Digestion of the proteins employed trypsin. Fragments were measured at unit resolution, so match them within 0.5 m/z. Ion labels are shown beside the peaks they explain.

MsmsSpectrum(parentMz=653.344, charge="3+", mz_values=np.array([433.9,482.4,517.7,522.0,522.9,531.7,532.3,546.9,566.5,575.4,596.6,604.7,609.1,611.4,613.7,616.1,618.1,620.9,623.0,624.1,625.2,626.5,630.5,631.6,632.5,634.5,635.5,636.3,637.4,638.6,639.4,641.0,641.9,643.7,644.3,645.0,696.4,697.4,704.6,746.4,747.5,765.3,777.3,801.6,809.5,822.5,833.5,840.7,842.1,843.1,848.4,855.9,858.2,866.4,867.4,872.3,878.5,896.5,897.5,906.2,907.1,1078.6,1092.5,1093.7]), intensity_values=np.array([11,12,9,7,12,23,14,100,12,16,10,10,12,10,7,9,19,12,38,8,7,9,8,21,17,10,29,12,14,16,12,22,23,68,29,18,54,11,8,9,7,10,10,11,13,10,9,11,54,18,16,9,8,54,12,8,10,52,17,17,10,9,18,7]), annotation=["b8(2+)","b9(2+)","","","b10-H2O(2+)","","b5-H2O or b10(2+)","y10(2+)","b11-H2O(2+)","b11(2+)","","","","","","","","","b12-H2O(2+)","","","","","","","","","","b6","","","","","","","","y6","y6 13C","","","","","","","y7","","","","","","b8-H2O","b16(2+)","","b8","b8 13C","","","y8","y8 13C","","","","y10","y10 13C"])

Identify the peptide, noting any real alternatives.
EAHIVSTQPVSIGDYLTK
Assignment confidence: confident, 99%

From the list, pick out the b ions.
b6, b8, b9, b11 and b16.

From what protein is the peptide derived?
Uncharacterized protein (CGI_10028569, K1QAA2), residues 717 to 734 (other genes whose proteins hold it: 1).

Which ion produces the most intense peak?
m/z 546.9 is y10(2+): the last 10 residues (PVSIGDYLTK), charge 2+.

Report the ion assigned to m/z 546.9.
m/z 546.9, ion y10(2+), the last 10 residues (PVSIGDYLTK), charge 2+.